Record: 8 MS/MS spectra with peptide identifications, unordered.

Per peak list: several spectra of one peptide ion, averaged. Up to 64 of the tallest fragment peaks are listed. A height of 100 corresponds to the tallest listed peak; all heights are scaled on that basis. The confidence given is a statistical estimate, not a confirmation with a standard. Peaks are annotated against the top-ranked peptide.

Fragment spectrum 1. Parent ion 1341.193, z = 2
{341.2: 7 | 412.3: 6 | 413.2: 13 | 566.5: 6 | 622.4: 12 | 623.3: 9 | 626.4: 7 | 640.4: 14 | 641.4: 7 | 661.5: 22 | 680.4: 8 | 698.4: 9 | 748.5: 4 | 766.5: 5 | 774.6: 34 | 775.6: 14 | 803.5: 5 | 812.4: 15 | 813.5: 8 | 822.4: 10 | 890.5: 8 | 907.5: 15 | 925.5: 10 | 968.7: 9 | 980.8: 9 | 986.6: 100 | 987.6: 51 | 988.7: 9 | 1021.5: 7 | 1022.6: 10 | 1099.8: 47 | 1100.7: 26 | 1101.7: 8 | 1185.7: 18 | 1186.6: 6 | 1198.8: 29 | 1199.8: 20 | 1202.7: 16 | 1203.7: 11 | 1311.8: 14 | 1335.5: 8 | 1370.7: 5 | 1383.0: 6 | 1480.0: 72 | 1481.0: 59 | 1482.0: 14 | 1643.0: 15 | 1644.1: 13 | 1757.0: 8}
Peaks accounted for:
626.4 → b9
661.5 → y7
774.6 → y8
775.6 → y8 isotope
812.4 → b11
813.5 → b11 isotope
907.5 → b12-H2O
925.5 → b12
968.7 → y10-H2O
986.6 → y10
987.6 → y10 isotope
1021.5 → b13-H2O
1022.6 → b13-NH3
1099.8 → y11
1100.7 → y11 isotope
1185.7 → b14-NH3
1186.6 → b14-NH3 isotope
1198.8 → y12
1199.8 → y12 isotope
1202.7 → b14
1203.7 → b14 isotope
1311.8 → y13
1370.7 → b16
1383.0 → y14
1480.0 → y15
1481.0 → y15 isotope
1643.0 → y16
1644.1 → y16 isotope
1757.0 → y17
Likeliest peptide: GGGGGGGPEADLNYPAIVLPDLGGTVTVK
Confidence: 0.90
Could also be: none
Intensity explained: 80% | Order not shown by the fragments: G1-E9, A10-D11, P20-D21, G23-K29

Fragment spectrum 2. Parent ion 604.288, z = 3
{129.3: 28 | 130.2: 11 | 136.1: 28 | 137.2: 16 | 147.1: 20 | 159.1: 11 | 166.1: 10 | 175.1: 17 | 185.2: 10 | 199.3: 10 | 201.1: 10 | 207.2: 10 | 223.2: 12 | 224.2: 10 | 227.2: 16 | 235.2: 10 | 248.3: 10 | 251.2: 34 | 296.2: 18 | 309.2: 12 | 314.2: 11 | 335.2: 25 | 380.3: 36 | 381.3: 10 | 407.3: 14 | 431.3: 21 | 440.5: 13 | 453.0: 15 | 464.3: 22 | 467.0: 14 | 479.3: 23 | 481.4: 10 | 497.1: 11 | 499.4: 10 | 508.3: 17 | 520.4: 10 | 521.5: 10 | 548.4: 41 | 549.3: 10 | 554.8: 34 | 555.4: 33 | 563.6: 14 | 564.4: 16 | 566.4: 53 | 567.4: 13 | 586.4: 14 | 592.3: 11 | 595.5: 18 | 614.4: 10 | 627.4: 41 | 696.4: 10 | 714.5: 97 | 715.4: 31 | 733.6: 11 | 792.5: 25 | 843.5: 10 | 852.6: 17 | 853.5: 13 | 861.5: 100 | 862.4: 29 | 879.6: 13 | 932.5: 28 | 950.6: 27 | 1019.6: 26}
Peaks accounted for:
136.1 → immonium Y
147.1 → y1
223.2 → a2
248.3 → y2
251.2 → b2
314.2 → y5++
335.2 → y3
380.3 → b3
381.3 → b3 isotope
431.3 → y7++ or b8-H2O++
440.5 → b8++
464.3 → y4
467.0 → y8++ or b9-H2O++
479.3 → b4
548.4 → b5-H2O
549.3 → b5-H2O isotope
566.4 → b5
567.4 → b5 isotope
627.4 → y5
696.4 → y6-H2O
714.5 → y6
715.4 → y6 isotope
792.5 → b7
861.5 → y7
862.4 → y7 isotope
879.6 → b8
932.5 → y8
950.6 → b9
1019.6 → y9
Likeliest peptide: IHEVSPESAFSYESTK
Confidence: 0.99
Could also be: none
Intensity explained: 62% | Order not shown by the fragments: I1-H2, P6-E7

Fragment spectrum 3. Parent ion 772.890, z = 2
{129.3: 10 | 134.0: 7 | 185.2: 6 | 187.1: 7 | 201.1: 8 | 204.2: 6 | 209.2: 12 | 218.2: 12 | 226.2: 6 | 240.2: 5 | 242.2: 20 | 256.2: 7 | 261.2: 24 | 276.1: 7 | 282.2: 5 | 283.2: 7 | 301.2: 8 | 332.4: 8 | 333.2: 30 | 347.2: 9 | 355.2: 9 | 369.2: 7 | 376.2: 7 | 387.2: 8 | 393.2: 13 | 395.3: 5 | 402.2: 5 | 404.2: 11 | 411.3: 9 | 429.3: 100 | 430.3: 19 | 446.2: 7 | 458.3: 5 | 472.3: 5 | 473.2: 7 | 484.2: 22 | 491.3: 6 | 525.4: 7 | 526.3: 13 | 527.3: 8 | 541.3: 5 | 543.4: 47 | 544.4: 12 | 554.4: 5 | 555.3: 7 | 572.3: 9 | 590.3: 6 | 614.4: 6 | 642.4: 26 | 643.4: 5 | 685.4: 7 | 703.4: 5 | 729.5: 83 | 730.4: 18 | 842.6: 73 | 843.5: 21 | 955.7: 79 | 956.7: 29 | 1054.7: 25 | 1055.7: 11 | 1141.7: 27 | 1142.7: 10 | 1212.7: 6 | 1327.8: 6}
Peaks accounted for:
187.1 → y2-NH3
201.1 → b2-NH3
204.2 → y2
218.2 → b2
261.2 → y3
332.4 → y4
333.2 → b3
376.2 → a4
387.2 → b4-NH3
404.2 → b4
411.3 → y5-H2O
429.3 → y5
430.3 → y5 isotope
473.2 → b5-H2O
491.3 → b5
525.4 → y6-H2O
526.3 → y6-NH3
543.4 → y6
544.4 → y6 isotope
572.3 → b6-H2O
590.3 → b6
642.4 → y7
643.4 → y7 isotope
685.4 → b7-H2O
703.4 → b7
729.5 → y8
730.4 → y8 isotope
842.6 → y9
843.5 → y9 isotope
955.7 → y10
956.7 → y10 isotope
1054.7 → y11
1055.7 → y11 isotope
1141.7 → y12
1142.7 → y12 isotope
1212.7 → y13
1327.8 → y14
Likeliest peptide: GC(cam)DASVLLSVNPAGGK
Confidence: 0.99
Could also be: none
Intensity explained: 78% | Order not shown by the fragments: G1-C2, G15-K16

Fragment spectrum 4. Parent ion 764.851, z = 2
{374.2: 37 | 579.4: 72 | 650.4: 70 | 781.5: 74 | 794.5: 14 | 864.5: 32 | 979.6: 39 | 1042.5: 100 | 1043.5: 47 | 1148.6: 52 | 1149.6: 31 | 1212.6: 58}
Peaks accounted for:
374.2 → b4
579.4 → y5
650.4 → y6
781.5 → y7
1042.5 → y9
1043.5 → y9 isotope
1212.6 → y11
Likeliest peptide: GVC(cam)GINM(ox)MASFPTK
Confidence: 0.85
Could also be: none
Intensity explained: 73% | Order not shown by the fragments: G1-C3, N6-M7, S10-K14

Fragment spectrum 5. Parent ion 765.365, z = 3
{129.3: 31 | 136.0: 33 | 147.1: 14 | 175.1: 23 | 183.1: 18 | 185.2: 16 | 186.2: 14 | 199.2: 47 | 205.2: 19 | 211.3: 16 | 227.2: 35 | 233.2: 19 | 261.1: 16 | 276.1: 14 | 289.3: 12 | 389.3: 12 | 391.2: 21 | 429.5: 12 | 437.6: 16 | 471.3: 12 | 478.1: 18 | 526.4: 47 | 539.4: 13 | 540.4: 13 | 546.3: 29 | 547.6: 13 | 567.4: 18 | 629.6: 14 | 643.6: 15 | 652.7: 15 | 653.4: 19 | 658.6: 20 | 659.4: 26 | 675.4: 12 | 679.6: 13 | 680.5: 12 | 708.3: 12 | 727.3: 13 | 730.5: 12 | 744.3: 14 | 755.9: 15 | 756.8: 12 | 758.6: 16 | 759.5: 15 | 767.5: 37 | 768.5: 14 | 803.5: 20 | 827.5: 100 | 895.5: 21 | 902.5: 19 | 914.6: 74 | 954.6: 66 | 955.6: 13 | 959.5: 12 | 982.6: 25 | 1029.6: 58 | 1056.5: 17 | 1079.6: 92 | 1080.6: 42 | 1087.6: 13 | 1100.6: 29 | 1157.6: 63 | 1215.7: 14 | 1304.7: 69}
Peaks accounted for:
175.1 → y1
471.3 → b4
540.4 → y9++
567.4 → y4
659.4 → y11-H2O++
675.4 → b6
767.5 → y6
768.5 → y6 isotope
803.5 → b7
895.5 → y7
902.5 → b8
959.5 → b9
982.6 → y8
1079.6 → y9
1080.6 → y9 isotope
1087.6 → b10
1215.7 → b11
Likeliest peptide: FSVHGM(ox)QVGQQPSQSIMNFR
Confidence: 0.99
Could also be: none
Intensity explained: 26% | Order not shown by the fragments: F1-H4, G5-M6, S15-I16, M17-F19

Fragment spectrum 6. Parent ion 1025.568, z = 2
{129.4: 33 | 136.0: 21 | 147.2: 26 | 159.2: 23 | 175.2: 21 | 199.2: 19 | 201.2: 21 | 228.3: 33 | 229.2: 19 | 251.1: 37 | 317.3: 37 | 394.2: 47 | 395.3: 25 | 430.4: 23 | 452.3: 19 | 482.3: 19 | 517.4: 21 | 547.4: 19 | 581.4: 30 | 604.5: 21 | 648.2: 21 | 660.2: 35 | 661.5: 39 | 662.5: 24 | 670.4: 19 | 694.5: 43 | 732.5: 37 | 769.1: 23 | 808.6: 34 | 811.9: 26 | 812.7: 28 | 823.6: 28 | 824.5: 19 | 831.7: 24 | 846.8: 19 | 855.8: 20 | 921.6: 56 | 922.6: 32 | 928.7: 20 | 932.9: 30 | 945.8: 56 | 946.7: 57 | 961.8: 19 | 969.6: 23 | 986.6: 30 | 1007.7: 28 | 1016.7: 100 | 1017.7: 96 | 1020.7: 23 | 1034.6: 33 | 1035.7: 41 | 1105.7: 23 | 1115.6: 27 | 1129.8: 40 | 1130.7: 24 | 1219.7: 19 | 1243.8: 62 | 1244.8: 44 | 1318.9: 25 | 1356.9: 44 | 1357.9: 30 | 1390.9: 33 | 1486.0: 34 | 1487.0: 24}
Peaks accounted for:
147.2 → y1
228.3 → b3
317.3 → y3
430.4 → y4
517.4 → y5
547.4 → b6-H2O
604.5 → y6
660.2 → b13++
661.5 → y7
694.5 → b7
732.5 → y8
808.6 → b8
831.7 → y9
855.8 → y17++
921.6 → b9
922.6 → b9 isotope
928.7 → y10-NH3
945.8 → y10
961.8 → y19++
1034.6 → b10
1105.7 → b11
1129.8 → y12
1130.7 → y12 isotope
1219.7 → b12
1318.9 → b13
1356.9 → y14
1357.9 → y14 isotope
1486.0 → y15
1487.0 → y15 isotope
Likeliest peptide: GAVLSHENLIANVAGSSLGIK
Confidence: 0.99
Could also be: none
Intensity explained: 44% | Order not shown by the fragments: G1-A2, S5-H6, G19-I20

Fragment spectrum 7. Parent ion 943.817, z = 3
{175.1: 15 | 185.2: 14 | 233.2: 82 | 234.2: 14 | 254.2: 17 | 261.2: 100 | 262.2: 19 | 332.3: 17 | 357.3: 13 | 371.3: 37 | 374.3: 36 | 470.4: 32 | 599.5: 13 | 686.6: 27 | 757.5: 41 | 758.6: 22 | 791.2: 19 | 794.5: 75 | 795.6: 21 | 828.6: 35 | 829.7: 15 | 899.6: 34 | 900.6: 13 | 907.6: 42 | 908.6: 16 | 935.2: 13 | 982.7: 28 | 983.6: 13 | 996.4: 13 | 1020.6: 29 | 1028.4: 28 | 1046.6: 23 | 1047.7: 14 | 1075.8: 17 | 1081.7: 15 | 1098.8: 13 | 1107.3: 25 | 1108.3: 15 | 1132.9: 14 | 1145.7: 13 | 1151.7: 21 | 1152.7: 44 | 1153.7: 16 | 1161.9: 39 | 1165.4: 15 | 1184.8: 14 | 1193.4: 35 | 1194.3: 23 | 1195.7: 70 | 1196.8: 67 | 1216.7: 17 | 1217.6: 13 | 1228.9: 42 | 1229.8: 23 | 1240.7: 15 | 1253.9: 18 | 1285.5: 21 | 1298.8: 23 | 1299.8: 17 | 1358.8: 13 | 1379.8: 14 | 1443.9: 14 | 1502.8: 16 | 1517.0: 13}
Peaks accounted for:
175.1 → y1
233.2 → a2
261.2 → b2
371.3 → y3
374.3 → b3
470.4 → y4
686.6 → y6
757.5 → y7
758.6 → y7 isotope
791.2 → y15++
828.6 → y8
829.7 → y8 isotope
899.6 → y9
900.6 → y9 isotope
1028.4 → y20++ or b21-H2O++
1046.6 → y10
1047.7 → y10 isotope
1107.3 → y22++ or b23-H2O++
1145.7 → y11
1193.4 → y24++
1216.7 → y12
1217.6 → y12 isotope
1228.9 → y25++
1285.5 → y26++
1358.8 → y27++
1443.9 → y14
Likeliest peptide: IFLAGDSAGGNFVHNIAVM(ox)AAASEVPVR
Confidence: 0.99
Could also be: none
Intensity explained: 47% | Order not shown by the fragments: G5-V13, N15-I16, S23-E24, P26-V27

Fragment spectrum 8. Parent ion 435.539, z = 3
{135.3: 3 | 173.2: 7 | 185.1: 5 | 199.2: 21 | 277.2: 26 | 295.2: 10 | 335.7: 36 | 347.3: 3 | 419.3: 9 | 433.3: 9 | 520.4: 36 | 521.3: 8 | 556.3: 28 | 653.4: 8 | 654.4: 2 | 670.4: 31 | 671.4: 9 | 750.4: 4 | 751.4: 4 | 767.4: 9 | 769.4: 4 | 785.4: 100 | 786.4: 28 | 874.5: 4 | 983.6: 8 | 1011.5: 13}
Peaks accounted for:
277.2 → b2-NH3 or y2-NH3
295.2 → b7+++
335.7 → b5++
520.4 → y4
521.3 → y4 isotope
556.3 → b4
670.4 → b5
671.4 → b5 isotope
767.4 → b6-H2O
785.4 → b6
786.4 → b6 isotope
1011.5 → y8 or b8
Likeliest peptide: HRFDNDPEFK
Confidence: 0.90
Could also be: none
Intensity explained: 78% | Order not shown by the fragments: H1-D4, E8-K10

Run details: The sample under study is from Zea mays. The method of fragmentation was HCD. Fragment tolerance: 0.5 m/z.